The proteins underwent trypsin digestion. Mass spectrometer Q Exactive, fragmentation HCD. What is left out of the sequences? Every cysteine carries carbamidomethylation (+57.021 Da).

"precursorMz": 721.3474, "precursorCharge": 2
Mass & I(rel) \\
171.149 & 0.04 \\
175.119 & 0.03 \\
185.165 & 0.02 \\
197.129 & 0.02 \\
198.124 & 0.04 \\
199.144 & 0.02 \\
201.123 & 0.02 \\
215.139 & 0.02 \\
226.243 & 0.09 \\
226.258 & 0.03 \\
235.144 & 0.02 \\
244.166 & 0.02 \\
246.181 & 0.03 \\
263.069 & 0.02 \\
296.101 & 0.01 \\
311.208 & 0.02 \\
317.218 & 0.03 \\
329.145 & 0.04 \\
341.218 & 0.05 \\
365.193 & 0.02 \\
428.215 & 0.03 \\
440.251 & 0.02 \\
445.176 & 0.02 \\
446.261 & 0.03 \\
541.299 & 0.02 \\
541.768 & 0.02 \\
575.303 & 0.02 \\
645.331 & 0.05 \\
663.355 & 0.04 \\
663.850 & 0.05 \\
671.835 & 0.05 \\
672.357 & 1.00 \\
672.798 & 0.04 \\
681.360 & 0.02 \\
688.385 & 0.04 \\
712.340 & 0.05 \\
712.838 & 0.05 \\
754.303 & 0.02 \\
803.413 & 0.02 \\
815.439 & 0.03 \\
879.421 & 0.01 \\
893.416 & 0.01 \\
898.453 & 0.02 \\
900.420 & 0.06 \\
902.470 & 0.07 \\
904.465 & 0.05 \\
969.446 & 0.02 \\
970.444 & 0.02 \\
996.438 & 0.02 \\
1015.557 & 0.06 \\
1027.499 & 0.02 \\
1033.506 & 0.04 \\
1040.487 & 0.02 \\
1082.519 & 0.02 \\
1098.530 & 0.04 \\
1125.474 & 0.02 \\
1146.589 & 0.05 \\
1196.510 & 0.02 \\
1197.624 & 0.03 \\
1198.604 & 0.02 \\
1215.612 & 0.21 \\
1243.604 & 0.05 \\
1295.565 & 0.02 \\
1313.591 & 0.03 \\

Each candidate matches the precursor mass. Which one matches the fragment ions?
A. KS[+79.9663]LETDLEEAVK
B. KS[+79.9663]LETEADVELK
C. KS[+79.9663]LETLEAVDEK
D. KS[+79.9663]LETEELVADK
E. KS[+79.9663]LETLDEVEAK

The answer is A, KS[+79.9663]LETDLEEAVK. Matches (b and y ions) = 16 for A, 7 for B, 7 for C, 7 for D and 10 for E.

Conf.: 0.99
Peak labels:
precursor-H3PO4++: 672.357
y11-H3PO4: 1215.612
precursor-NH3++: 712.838
y10: 1146.589
precursor-H2O++: 712.340
y8: 904.465
y6: 688.385
b10-H3PO4: 1098.530
b2-H3PO4: 198.124
y9: 1033.506
y3: 317.218
y11: 1313.591
y2: 246.181
y4: 446.261
b11: 1295.565
y7: 803.413
b8-H3PO4: 898.453
b6: 754.303
b5-H3PO4: 541.299
b9-H3PO4: 1027.499
b10: 1196.510
b4-H3PO4: 440.251
b9: 1125.474
b3-H3PO4: 311.208
y5: 575.303
b8: 996.438
b2: 296.101